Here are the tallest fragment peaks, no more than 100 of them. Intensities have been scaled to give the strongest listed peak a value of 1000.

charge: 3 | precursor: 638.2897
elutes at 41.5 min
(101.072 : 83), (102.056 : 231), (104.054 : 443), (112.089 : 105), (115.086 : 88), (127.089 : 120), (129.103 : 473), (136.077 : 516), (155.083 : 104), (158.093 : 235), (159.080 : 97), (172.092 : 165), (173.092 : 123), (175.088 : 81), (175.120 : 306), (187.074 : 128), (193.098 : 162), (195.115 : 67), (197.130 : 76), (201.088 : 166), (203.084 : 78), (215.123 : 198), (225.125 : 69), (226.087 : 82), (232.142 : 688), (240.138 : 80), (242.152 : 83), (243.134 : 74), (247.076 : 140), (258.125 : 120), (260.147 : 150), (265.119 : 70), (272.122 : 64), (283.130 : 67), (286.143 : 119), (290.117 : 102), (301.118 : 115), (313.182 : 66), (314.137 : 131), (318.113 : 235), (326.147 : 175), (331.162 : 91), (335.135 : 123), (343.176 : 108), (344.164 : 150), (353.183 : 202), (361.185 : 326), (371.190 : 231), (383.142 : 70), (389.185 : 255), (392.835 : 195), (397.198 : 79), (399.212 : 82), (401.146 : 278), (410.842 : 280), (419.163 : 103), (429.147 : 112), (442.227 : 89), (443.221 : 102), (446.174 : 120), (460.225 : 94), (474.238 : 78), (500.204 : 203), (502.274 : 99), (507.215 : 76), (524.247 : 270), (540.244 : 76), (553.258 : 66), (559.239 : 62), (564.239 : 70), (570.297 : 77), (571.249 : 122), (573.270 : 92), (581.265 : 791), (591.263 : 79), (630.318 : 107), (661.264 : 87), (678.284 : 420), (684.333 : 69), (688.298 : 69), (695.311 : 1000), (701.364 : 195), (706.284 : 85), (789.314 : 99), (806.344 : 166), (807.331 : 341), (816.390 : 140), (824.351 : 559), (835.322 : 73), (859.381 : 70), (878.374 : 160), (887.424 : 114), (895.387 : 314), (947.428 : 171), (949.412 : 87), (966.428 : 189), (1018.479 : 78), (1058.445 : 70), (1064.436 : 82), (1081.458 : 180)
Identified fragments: 175.120: y1+ +R | 232.142: y2+ +G | 361.185: y3+ +E | 524.247: y4+ +Y | 581.265: y5+ +G | 695.311: y6+ +N | 824.351: y7+ +E | 895.387: y8+ +A | 966.428: y9+ +A | 1081.458: y10+ +D | 260.147: b2+ +MK | 389.185: b3+ +E | 502.274: b4+ +L | 630.318: b5+ +Q | 701.364: b6+ +A | 947.428: b8+ +MD | 1018.479: b9+ +A | 158.093: y1-NH3+ | 343.176: y3-H2O+ | 172.092: y3-H2O++ | 507.215: y4-NH3+ | 564.239: y5-NH3+ | 678.284: y6-NH3+ | 806.344: y7-H2O+ | 807.331: y7-NH3+ | 878.374: y8-NH3+ | 949.412: y9-NH3+ | 1064.436: y10-NH3+ | 684.333: b6-NH3+ | 173.092: internal-AE-CO | 201.088: internal-AE | 203.084: internal-AM | 225.125: internal-EL-H2O | 242.152: internal-LQ | 243.134: internal-EL | 247.076: internal-MD | 272.122: internal-AAE | 318.113: internal-AMD | 335.135: internal-NGY | 353.183: internal-ELQ-H2O | 371.190: internal-ELQ | 442.227: internal-ELQA | 446.174: internal-QAMD | 101.072: Q immonium | 102.056: E immonium | 104.054: M immonium | 136.077: Y immonium
Ranked matches:
* MKELQAMDAAENGYEGR (98%)
Formula: C78H125N23O29S2; Calculated mass: 1911.8455 Da; Bonds covered: 15 of 16; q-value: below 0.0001; Species: Corynebacterium glutamicum; Measured neutral mass: 1911.847 Da; Order taken from the database: M1-K2

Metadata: Sample species: Corynebacterium glutamicum ATCC 13032. Sample details: strain: ATCC 13032; genotype: wild type; material: cells; medium: glucose minimal medium; time: late exponential phase; treatment: regular iron; dose: 36 µM iron. Peptides were generated by digestion with trypsin. Data were collected on TripleTOF 6600.